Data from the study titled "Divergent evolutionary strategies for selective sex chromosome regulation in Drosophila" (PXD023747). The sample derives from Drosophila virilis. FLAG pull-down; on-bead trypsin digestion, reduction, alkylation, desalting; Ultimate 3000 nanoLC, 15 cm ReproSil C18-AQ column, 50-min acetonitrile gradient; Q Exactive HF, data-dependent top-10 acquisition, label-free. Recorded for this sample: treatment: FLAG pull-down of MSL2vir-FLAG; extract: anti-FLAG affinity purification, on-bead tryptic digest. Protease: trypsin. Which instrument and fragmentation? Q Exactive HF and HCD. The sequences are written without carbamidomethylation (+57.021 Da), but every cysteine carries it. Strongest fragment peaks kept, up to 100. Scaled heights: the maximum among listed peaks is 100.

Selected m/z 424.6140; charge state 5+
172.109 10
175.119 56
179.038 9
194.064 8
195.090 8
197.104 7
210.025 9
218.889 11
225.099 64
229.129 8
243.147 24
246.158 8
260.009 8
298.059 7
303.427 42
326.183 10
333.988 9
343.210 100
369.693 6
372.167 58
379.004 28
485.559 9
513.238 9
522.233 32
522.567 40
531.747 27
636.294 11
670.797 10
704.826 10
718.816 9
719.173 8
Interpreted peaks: y1 +R (175.119), y2 +A (246.158), y3 +P (343.210), y3++ (172.109), b2 +SH (225.099), b3 +F (372.167), b11++ (718.816), b12+++ +Q (522.233), y2-NH3 (229.129), y3-NH3 (326.183), a2 (197.104), b12+++ isotope (522.567)
Candidate: SHFMPYERNHHQLVPAR - very likely
PTMs: none; Precursor error: +0.3 ppm; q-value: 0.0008; Protein: SHSP domain-containing protein (Dvir\GJ13835, B4LGS9); Species: Drosophila virilis; Neutral mass: 2118.034 Da; Order taken from the database: S1-H2, M4-H11, L13-V14